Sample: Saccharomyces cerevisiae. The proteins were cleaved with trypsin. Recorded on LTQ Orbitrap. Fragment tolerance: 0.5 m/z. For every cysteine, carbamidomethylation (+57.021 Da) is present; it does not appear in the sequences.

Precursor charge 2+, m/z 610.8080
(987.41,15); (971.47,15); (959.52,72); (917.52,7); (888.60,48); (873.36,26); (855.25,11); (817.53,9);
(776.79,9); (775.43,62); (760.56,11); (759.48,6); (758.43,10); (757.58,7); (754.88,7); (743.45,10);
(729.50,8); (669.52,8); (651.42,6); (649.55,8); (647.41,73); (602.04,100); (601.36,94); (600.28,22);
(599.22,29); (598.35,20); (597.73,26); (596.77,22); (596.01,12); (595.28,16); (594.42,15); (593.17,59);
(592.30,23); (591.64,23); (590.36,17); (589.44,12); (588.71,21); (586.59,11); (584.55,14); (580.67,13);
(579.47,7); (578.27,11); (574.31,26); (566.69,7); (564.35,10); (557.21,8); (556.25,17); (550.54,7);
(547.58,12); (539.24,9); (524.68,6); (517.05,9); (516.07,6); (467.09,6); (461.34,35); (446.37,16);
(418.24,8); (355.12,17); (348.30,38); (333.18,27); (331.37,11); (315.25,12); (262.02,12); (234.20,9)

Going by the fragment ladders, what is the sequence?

Converting the precursor at m/z 610.8080 (2+) to neutral mass gives 1219.601 Da.

With water plus a proton (19.018) as the starting point, the y ladder from the C-terminus reads:
y2 234.20: +215.18 = a gap (could be K/Q + S, or N + T, in either order)
y3 348.30: +114.10 = N
y4 461.34: +113.04 = L/I
y5 647.41: +186.07 = W
y6 775.43: +128.02 = K/Q
y7 888.60: +113.17 = L/I
y8 959.52: +70.92 = A
MH+ minus the last y ion: 261.09 = a gap (could be C(+57.02) + T, or F + N, or M(+15.99) + N, in either order)

b series, N-terminal residue first, counted from a proton (1.007):
b2 262.02: +261.01 = a gap (could be C(+57.02) + T, or F + N, or M(+15.99) + N, in either order)
b3 333.18: +71.16 = A
b4 446.37: +113.19 = L/I
b5 574.31: +127.94 = K/Q
b7 873.36: +299.05 = a gap (could be L/I + W, in either order)
b8 987.41: +114.05 = N
Remaining mass between the last b ion and MH+ - H2O: 215.19 = a gap (could be K/Q + S, or N + T, in either order)

What the steps support is [261.01 Da]AL(K/Q)WLN[215.18 Da]; they leave the rest open. Any L could be I.

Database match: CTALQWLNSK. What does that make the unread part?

C[Carbamidomethyl]T weighs 261.078, for the gap of 261.01.
SK weighs 215.127, for the gap of 215.18.
Total: 1219.602 Da calculated, 1219.601 Da from the precursor.

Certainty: 0.99
Identified fragments: 234.20 [y_2], 262.02 [b_2], 315.25 [b_3-H2O or y_5-H2O++], 333.18 [b_3], 348.30 [y_3], 418.24 [a_4], 446.37 [b_4], 461.34 [y_4], 556.25 [b_5-H2O], 574.31 [b_5], 602.04 [prec-H2O++], 647.41 [y_5], 743.45 [b_6-NH3], 757.58 [y_6-H2O], 758.43 [y_6-NH3], 759.48 [y_6-NH3 13C], 775.43 [y_6], 873.36 [b_7], 888.60 [y_7], 959.52 [y_8], 987.41 [b_8]